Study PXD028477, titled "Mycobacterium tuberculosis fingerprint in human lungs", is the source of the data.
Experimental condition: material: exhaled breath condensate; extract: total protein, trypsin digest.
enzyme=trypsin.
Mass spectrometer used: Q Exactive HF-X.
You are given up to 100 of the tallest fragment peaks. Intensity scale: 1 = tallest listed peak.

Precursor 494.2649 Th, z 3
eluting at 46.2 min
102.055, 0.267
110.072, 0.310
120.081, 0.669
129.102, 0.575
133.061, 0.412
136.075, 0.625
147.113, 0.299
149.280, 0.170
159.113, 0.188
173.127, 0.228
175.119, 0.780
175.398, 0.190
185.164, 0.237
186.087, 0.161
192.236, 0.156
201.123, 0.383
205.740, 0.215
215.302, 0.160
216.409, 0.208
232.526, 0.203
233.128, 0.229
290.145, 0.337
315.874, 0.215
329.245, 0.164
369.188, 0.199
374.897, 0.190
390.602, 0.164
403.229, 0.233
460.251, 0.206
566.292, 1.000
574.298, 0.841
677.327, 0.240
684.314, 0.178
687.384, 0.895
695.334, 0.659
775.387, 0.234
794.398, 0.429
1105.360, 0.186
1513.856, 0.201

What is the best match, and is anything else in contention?
KPYNALVEYLDR
Est. probability: 99%

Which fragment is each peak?
ion	m/z
y4	566.292
b6	687.384
b5	574.298
y1	175.119
y5	695.334
immonium Y	136.075
y6	794.398
y2	290.145
immonium E	102.055
y5-H2O	677.327
y3	403.229
NA internal	186.087

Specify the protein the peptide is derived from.
Conserved protein (Rv3463, I6X7D4, Mycobacterium tuberculosis), residues 113 to 124.

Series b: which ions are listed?
b5 and b6.

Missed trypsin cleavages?
The peptide contains none.

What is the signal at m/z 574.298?
m/z 574.298 corresponds to b5, i.e. the first 5 residues (KPYNA), charge 1+.